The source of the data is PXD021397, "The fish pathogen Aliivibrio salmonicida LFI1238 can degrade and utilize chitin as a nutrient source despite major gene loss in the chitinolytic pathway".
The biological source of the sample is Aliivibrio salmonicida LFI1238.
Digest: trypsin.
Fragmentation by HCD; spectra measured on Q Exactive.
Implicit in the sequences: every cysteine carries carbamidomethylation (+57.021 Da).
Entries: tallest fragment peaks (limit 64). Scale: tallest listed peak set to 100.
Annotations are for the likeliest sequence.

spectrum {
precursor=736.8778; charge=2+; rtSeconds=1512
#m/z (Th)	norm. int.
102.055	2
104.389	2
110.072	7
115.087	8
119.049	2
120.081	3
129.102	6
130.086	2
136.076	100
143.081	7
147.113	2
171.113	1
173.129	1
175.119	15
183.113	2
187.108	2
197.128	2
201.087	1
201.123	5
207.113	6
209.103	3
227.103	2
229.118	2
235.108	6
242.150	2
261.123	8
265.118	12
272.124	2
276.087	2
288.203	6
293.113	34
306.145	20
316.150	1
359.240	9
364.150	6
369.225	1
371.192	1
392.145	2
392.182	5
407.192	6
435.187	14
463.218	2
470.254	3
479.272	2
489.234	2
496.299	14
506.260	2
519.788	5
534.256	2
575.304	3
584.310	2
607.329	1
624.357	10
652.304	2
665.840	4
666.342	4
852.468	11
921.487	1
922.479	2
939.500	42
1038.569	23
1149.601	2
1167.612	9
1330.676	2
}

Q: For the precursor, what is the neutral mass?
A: 1471.741 Da, obtained as 2 × (m/z − 1.00728).

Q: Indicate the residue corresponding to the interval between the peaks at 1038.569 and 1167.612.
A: The difference is 129.043, which corresponds to glutamate (E), residue mass 129.043.

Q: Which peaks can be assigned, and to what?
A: {"175.12": "y_1", "288.20": "y_2", "359.24": "y_3", "496.30": "y_4", "624.36": "y_5", "369.23": "y_6^2+", "852.47": "y_7", "939.50": "y_8", "470.25": "y_8^2+", "1038.57": "y_9", "519.79": "y_9^2+", "1167.61": "y_10", "584.31": "y_10^2+", "1330.68": "y_11", "665.84": "y_11^2+", "143.08": "b_2", "306.15": "b_3", "435.19": "b_4", "534.26": "b_5", "479.27": "y_4-NH3", "607.33": "y_5-NH3", "921.49": "y_8-H2O", "922.48": "y_8-NH3", "1149.60": "y_10-H2O", "575.30": "y_10-H2O^2+", "115.09": "a_2", "407.19": "a_4", "506.26": "a_5", "187.11": "internal-VS", "201.12": "internal-EV-CO", "207.11": "internal-AY-CO", "209.10": "internal-HA", "229.12": "internal-EV", "235.11": "internal-AY", "242.15": "internal-LQ", "265.12": "internal-YE-CO", "293.11": "internal-YE", "316.15": "internal-EVS", "364.15": "internal-AYE", "392.18": "internal-YEV", "463.22": "internal-AYEV", "102.06": "Imm-E", "110.07": "Imm-H", "136.08": "Imm-Y", "666.34": "y_11^2+ M+1"}

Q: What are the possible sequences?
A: AAYEVSDLQHAIR - very strong

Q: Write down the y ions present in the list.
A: y1, y2, y3, y4, y5, y6, y7, y8, y9, y10 and y11.

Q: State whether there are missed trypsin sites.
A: None present.

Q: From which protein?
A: Protein QmcA (VSAL_II0280, B6EQQ6), residues 101 to 113.

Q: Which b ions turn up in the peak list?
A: b2, b3, b4 and b5.